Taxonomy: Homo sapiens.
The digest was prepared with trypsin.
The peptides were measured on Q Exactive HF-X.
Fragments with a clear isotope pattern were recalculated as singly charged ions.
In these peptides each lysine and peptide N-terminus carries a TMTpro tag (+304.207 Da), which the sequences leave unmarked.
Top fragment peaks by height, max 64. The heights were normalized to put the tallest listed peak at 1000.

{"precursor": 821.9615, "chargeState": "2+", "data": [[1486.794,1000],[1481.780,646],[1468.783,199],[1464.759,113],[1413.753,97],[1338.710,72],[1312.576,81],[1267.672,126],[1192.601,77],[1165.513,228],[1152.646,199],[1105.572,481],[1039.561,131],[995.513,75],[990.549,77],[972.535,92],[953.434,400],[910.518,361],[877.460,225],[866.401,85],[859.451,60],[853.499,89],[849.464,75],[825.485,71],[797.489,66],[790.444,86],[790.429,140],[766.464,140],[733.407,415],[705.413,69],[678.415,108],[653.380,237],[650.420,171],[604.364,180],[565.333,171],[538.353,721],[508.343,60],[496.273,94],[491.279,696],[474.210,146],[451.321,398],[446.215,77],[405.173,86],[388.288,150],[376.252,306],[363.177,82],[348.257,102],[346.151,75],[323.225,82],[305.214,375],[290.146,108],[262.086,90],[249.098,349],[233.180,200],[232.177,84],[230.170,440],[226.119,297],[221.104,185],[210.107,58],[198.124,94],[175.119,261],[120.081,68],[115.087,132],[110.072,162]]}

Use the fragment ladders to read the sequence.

Precursor (2+) at m/z 821.9615: neutral mass 1641.908 Da.

The y series goes from the C-terminus, and its starting value is water plus a proton (19.018):
y1 451.321: +432.303 = K(+304.21)
y2 538.353: +87.032 = S
y3 653.380: +115.027 = D
y4 766.464: +113.084 = L/I
y5 853.499: +87.035 = S
y6 910.518: +57.019 = G
y7 1039.561: +129.043 = E
y8 1152.646: +113.085 = L/I
y9 1267.672: +115.026 = D
Mass difference, last y ion to MH+: 375.24 = A with the terminal +304.21

b ions: N-terminus first, starting mass one proton (1.007):
b1 376.252: +375.245 = A with the terminal +304.21
b2 491.279: +115.027 = D
b3 604.364: +113.085 = L/I
b4 733.407: +129.043 = E
b5 790.429: +57.022 = G
b6 877.460: +87.031 = S
b7 990.549: +113.089 = L/I
b8 1105.572: +115.023 = D
b9 1192.601: +87.029 = S
Delta (MH+ - H2O - last b): 432.30 = K(+304.21)

The match is the peptide ADLEGSLDSK. Its calculated mass is 1641.907 Da. Note that the steps do not separate L from I.

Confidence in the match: 99%
Fragment matches:
- 305.214: tag ion
- 348.257: a1
- 376.252: b1
- 451.321: y1
- 491.279: b2
- 538.353: y2
- 604.364: b3
- 653.380: y3
- 705.413: a4
- 733.407: b4
- 766.464: y4
- 790.429: b5
- 849.464: a6
- 853.499: y5
- 859.451: b6-18
- 877.460: b6
- 910.518: y6
- 972.535: b7-18
- 990.549: b7
- 1039.561: y7
- 1105.572: b8
- 1152.646: y8
- 1192.601: b9
- 1267.672: y9